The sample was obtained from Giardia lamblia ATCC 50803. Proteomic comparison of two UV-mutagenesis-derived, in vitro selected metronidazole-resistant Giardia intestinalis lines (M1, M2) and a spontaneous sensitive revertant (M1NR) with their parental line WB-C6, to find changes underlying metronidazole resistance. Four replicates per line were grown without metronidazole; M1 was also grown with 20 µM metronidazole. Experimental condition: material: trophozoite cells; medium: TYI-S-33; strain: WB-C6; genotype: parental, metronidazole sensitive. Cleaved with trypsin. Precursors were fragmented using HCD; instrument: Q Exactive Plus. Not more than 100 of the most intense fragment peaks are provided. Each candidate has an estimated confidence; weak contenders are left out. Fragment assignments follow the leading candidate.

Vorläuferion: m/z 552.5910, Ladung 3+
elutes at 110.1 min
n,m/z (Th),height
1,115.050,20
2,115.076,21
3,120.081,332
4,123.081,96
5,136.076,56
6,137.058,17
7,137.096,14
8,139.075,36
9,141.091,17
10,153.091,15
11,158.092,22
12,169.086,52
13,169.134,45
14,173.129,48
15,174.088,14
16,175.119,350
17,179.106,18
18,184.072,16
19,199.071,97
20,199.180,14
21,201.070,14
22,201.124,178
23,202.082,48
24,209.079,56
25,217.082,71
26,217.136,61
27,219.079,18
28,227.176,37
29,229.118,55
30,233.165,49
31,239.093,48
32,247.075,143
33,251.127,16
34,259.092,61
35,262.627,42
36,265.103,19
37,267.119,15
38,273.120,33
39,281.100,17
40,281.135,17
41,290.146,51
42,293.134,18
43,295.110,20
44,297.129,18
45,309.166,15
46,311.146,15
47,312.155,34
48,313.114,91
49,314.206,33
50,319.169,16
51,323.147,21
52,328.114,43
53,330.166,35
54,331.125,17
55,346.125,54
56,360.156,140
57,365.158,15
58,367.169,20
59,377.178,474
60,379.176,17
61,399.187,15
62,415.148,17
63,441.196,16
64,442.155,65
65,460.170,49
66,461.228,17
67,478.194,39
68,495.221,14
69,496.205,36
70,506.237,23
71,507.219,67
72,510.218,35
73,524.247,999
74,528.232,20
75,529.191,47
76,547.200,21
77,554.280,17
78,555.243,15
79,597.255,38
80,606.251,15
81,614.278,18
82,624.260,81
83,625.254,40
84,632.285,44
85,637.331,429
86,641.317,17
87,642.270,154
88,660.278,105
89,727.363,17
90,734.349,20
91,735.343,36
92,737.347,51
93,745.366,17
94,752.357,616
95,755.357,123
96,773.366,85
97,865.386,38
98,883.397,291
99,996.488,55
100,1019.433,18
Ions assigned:
b(2) 115.050
imm F 120.081
y(1)-NH3 158.092
int. SL-CO 173.129
a(3) 174.088
y(1) 175.119
b(3)-H2O 184.072
int. SE-H2O 199.071
int. LL-CO 199.180
int. SL 201.124
b(3) 202.082
int. SE 217.082
int. MD-CO 219.079
int. LL 227.176
int. DL 229.118
int. MD 247.075
int. EE 259.092
y(4) 2+ 262.627
y(2)-NH3 273.120
y(2) 290.146
int. ESL-H2O 312.155
b(4)-H2O 313.114
int. SLL 314.206
y(5) 2+ 319.169
int. SEE-H2O 328.114
int. ESL 330.166
b(4) 331.125
int. SEE 346.125
int. LMD 360.156
y(3) 377.178
b(5)-H2O 442.155
b(5) 460.170
y(4)-H2O 506.237
y(4)-NH3 507.219
y(4) 524.247
b(6)-H2O 529.191
b(6) 547.200
a(7) 632.285
y(5) 637.331
b(7)-H2O 642.270
b(7) 660.278
y(6)-H2O 734.349
y(6) 752.357
b(8)-H2O 755.357
b(8) 773.366
y(7)-H2O 865.386
y(7) 883.397
y(8) 996.488
b(10) 1019.433
Best candidate: GGSEESLLMDLFSDR 0.99
Mods: none
Matched intensity: 80%
Backbone bonds with an ion: 13 of 14
Measured neutral mass: 1654.751 Da
Stretches of unproven order: none